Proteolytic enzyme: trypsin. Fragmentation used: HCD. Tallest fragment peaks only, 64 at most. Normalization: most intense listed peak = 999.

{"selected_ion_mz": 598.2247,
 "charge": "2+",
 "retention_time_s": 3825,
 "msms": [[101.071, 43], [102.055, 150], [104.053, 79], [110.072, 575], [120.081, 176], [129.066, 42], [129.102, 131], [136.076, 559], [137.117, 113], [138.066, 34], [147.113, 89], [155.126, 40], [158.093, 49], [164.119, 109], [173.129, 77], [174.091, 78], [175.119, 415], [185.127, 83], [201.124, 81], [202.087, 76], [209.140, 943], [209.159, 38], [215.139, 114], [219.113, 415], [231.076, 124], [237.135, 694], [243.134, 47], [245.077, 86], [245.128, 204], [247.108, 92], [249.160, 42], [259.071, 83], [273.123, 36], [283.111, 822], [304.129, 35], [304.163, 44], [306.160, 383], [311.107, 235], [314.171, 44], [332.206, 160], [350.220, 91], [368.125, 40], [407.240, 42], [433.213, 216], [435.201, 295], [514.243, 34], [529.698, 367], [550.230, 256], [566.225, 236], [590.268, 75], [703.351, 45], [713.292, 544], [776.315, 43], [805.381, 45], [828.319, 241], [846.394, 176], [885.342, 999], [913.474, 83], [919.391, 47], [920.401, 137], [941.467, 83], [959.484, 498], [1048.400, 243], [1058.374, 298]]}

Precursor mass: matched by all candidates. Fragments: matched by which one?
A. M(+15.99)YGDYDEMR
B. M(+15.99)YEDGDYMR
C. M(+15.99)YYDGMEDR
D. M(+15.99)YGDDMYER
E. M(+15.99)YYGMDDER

M(+15.99)YGDYDEMR, listed as A.

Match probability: 99%
Matched peaks: 175.12 y1; 306.16 y2; 435.20 y3; 550.23 y4; 713.29 y5; 828.32 y6; 885.34 y7; 1048.40 y8; 311.11 b2; 368.13 b3; 158.09 y1-NH3; 247.11 b2-CH4SO; 304.13 b3-CH4SO; 283.11 a2; 566.23 precursor-CH4SO++; 245.08 int DE; 102.06 immonium E; 104.05 immonium M; 136.08 immonium Y